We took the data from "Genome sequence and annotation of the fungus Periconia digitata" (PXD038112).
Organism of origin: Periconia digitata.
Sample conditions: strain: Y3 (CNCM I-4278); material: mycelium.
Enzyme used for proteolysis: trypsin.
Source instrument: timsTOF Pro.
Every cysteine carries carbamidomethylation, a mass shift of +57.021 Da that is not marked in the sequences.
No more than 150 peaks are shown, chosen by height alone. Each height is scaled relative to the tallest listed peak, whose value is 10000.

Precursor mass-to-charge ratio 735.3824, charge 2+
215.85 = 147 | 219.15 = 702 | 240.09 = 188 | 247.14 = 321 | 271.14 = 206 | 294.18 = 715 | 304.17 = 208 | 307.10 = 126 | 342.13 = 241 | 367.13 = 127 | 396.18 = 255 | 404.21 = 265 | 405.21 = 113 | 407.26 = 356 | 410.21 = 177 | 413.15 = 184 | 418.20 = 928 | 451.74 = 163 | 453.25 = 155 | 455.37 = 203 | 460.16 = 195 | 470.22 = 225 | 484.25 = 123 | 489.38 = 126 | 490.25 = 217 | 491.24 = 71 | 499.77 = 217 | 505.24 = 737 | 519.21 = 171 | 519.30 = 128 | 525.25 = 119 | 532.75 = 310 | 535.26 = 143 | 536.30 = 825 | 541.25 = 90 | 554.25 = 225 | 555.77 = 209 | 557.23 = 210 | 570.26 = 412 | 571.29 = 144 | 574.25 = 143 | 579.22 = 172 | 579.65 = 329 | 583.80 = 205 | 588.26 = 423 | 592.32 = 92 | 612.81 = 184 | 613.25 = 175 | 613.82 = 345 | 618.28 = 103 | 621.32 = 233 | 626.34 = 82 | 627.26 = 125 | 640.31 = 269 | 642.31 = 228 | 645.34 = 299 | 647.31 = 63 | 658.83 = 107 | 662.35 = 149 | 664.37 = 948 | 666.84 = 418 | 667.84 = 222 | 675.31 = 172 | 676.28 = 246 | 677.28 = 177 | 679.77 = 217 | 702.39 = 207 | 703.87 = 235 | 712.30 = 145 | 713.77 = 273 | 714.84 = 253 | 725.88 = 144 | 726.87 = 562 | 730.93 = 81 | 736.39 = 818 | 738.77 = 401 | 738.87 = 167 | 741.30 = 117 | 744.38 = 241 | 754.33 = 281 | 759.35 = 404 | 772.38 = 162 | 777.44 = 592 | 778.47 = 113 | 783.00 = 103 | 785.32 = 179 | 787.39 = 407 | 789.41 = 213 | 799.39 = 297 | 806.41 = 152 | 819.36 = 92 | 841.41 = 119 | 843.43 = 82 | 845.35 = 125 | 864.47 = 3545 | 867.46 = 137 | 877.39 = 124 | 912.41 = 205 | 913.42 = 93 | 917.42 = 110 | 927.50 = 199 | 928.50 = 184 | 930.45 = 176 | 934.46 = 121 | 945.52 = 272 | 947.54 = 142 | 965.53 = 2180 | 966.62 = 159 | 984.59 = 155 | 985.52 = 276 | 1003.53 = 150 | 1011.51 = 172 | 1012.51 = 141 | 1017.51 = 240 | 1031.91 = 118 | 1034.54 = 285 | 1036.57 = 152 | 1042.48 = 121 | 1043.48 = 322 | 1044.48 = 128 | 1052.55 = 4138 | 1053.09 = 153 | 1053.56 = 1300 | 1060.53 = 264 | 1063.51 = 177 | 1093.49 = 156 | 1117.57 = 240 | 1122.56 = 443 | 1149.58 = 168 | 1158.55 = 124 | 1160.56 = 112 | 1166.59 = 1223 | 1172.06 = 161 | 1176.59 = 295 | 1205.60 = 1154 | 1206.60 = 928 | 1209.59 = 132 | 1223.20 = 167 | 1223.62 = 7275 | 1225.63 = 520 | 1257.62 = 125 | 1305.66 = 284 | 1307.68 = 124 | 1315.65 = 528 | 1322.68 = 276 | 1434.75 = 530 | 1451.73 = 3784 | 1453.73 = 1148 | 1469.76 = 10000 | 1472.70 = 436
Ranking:
1. FVGNSTSIQELFK (confidence 99%)
Elemental formula: C67H104N16O21 | Matched intensity: 60% | Backbone bonds with an ion: 11 of 12 | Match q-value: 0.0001 | Protein: Tubulin beta chain (PDIGIT_LOCUS981, A0A9W4XDQ7) | Location: 427-439 | Species: Periconia digitata | Neutral mass: 1468.750 Da | Residues whose order the peaks leave open: F12-K13
Ions assigned:
1469.76 precursor
1223.62 y11
1052.55 y9
864.47 y7
965.53 y8
1053.56 y9 13C
1166.59 y10
1205.60 y11-H2O
664.37 y5
418.20 b4
1206.60 y11-H2O 13C
536.30 y4
505.24 b5
294.18 y2
219.15 a2
777.44 y6
726.87 precursor-NH3^2
588.26 b6-H2O
407.26 y3
247.14 b2
1176.59 b11
1034.54 y9-H2O
1305.66 b12-H2O
1322.68 y12
676.28 b7-NH3
304.17 b3
271.14 VGN internal
583.80 y10^2
677.28 b7-NH3 13C
1063.51 b10
675.31 b7-H2O
1149.58 y10-NH3
806.41 b8
1158.55 b11-H2O
934.46 b9
917.42 b9-NH3